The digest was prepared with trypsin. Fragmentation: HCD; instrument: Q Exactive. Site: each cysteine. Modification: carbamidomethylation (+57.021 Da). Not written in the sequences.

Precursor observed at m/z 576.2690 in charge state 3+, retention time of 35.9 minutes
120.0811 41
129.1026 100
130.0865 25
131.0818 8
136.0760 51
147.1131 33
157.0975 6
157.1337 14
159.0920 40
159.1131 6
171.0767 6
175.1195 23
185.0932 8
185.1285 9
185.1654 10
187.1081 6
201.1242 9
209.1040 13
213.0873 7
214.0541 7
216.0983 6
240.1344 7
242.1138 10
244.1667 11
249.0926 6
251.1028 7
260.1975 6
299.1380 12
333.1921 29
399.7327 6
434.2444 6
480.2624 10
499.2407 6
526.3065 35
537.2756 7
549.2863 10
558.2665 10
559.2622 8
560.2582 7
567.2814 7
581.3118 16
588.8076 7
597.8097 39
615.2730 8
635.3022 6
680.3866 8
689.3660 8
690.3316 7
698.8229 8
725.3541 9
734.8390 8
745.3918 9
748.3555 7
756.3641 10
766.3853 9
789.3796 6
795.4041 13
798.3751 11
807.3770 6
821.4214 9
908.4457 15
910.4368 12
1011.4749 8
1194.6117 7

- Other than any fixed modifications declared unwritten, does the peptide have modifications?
  Yes, this peptide carries oxidation on M6.

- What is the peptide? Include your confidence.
  MKAHTM[+15.9949]TDDVTFWK
Confidence: highly likely
Alternatives: M[+15.9949]KAHTMTDDVTFWK (less likely)
Same sequence; the site is what is uncertain.

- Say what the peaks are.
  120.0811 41 F immonium
129.1026 100 y1-H2O
130.0865 25 y1-NH3
131.0818 8 ?
136.0760 51 ?
147.1131 33 y1
157.0975 6 ?
157.1337 14 ?
159.0920 40 W immonium
159.1131 6 ?
171.0767 6 ?
175.1195 23 ?
185.0932 8 ?
185.1285 9 ?
185.1654 10 ?
187.1081 6 ?
201.1242 9 ?
209.1040 13 ?
213.0873 7 ?
214.0541 7 ?
216.0983 6 ?
240.1344 7 ?
242.1138 10 ?
244.1667 11 ?
249.0926 6 ?
251.1028 7 ?
260.1975 6 ?
299.1380 12 ?
333.1921 29 y2
399.7327 6 ?
434.2444 6 ?
480.2624 10 y3
499.2407 6 ?
526.3065 35 ?
537.2756 7 ?
549.2863 10 ?
558.2665 10 ?
559.2622 8 ?
560.2582 7 ?
567.2814 7 ?
581.3118 16 y4
588.8076 7 ?
597.8097 39 ?
615.2730 8 b11-H2O++
635.3022 6 ?
680.3866 8 y5
689.3660 8 ?
690.3316 7 ?
698.8229 8 y11++
725.3541 9 ?
734.8390 8 ?
745.3918 9 ?
748.3555 7 ?
756.3641 10 ?
766.3853 9 y13-CH4SO++
789.3796 6 y13-H2O++
795.4041 13 y6
798.3751 11 y13++
807.3770 6 ?
821.4214 9 ?
908.4457 15 ?
910.4368 12 y7
1011.4749 8 y8
1194.6117 7 ?

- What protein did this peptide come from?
  Clathrin heavy chain 1 (CLTC, Q00610, Homo sapiens), residues 99 to 112 (not unique: other genes encoding it, 2).

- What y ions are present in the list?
  y1, y2, y3, y4, y5, y6, y7, y8, y11 and y13.

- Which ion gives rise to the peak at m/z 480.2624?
  That peak, m/z 480.2624, is y3: the last 3 residues (FWK), charge 1+.

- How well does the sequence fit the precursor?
  theoretical_mz=576.2691; error=-0.2 ppm.